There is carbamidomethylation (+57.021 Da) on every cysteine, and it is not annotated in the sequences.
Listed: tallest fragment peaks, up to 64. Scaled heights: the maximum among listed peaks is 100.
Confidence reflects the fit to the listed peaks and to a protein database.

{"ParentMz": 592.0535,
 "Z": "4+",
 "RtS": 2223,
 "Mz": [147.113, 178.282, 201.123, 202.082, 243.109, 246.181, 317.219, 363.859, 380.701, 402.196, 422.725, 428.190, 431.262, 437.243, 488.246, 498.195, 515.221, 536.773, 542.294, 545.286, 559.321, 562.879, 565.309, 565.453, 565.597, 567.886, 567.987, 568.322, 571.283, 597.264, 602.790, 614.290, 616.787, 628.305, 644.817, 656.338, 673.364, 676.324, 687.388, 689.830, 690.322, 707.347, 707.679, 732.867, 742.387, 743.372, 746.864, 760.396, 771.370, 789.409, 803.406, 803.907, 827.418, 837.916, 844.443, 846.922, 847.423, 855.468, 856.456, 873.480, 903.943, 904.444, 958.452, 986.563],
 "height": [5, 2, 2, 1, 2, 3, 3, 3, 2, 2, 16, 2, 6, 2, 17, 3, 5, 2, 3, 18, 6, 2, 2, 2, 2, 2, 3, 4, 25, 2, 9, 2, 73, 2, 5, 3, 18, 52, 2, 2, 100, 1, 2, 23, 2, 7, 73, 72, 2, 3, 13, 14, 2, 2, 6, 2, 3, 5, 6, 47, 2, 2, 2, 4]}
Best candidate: VGRYRPDMPCFLLSNQNAVK (near certain, 99%)
PTMs: only the fixed ones
Formula: C103H165N31O29S2
Mass error: +0.8 ppm
Bond coverage: 13 of 19
Source protein: Disks large-associated protein 5 (DLGAP5, Q15398)
Residues: 120-139
Protein's organism: Homo sapiens
Precursor neutral mass: 2364.185 Da
Order not fixed by the main ion series: V1-D7
Identified fragments: 147.113: y(1)+; 246.181: y(2)+; 317.219: y(3)+; 431.262: y(4)+; 559.321: y(5)+; 673.364: y(6)+; 760.396: y(7)+; 380.701: y(7)++; 873.480: y(8)+; 437.243: y(8)++; 986.563: y(9)+; 844.443: b(7)+; 422.725: b(7)++; 488.246: b(8)++; 536.773: b(9)++; 616.787: b(10)++; 690.322: b(11)++; 746.864: b(12)++; 803.406: b(13)++; 846.922: b(14)++; 903.943: b(15)++; 707.347: b(18)+++; 542.294: y(5)-NH3+; 656.338: y(6)-NH3+; 742.387: y(7)-H2O+; 743.372: y(7)-NH3+; 855.468: y(8)-H2O+; 856.456: y(8)-NH3+; 827.418: b(7)-NH3+; 958.452: b(8)-NH3+; 837.916: b(14)-H2O++; 201.123: internal LS; 202.082: internal SN; 243.109: internal NQ; 428.190: internal NQNA; 707.679: b(18)+++ isotope; 803.907: b(13)++ isotope; 847.423: b(14)++ isotope; 904.444: b(15)++ isotope

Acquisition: The study covers Homo sapiens and Mus musculus. The study asks how the dioxygenase JMJD5 acts on its targets and identifies arginine hydroxylation of ISY1, which then inhibits PRMT6. These runs analyse ISY1 in the presence of wild-type or catalytically dead JMJD5, in triplicate, presumably to detect the JMJD5-dependent hydroxylation. Conditions of this sample: genotype: JMJD5 wild type. Peptides were produced with trypsin as the protease. Mass spectrometer: Orbitrap Fusion Lumos. Fragmentation method: HCD.